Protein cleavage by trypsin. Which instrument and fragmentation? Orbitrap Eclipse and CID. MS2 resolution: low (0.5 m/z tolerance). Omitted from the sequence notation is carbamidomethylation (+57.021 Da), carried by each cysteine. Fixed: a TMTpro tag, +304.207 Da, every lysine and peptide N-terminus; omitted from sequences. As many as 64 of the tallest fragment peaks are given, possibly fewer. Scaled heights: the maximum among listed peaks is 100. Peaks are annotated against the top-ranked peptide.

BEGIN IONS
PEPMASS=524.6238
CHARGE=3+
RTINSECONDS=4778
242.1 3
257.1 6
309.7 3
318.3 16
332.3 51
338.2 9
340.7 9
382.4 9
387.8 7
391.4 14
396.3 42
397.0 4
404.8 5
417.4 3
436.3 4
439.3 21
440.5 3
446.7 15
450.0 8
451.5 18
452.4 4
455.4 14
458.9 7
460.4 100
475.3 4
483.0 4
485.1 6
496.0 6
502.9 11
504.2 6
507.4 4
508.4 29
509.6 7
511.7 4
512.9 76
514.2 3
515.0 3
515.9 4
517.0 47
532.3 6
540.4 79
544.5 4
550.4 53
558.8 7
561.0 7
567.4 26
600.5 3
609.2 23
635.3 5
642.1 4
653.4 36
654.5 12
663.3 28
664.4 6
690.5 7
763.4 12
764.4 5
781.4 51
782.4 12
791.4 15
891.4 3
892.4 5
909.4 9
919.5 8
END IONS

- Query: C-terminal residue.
  Arginine, R.

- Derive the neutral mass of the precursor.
  1570.850 Da; that is (m/z − 1.00728) times 3.

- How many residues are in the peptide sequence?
  Residue count: 10.

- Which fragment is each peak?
  y(5)-H2O²⁺ 318.3, b(3)²⁺ 332.3, y(2) 338.2, y(6)-H2O²⁺ 382.4, y(6)²⁺ 391.4, b(4)²⁺ 396.3, b(1) 436.3, y(3) 439.3, b(5)-H2O²⁺ 451.5, y(7)²⁺ 455.4, b(5)²⁺ 460.4, y(8)-H2O²⁺ 502.9, b(6)²⁺ 517.0, b(2)-H2O 532.3, y(4) 540.4, b(2) 550.4, b(7)²⁺ 567.4, y(5) 653.4, y(5) iso1 654.5, b(3) 663.3, b(3) iso1 664.4, y(6) 781.4, y(6) iso1 782.4, b(4) 791.4, y(7) 909.4, b(5) 919.5

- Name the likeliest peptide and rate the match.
  MNIQQLTTYR [almost certain]

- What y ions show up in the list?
  y2, y3, y4, y5, y6 and y7.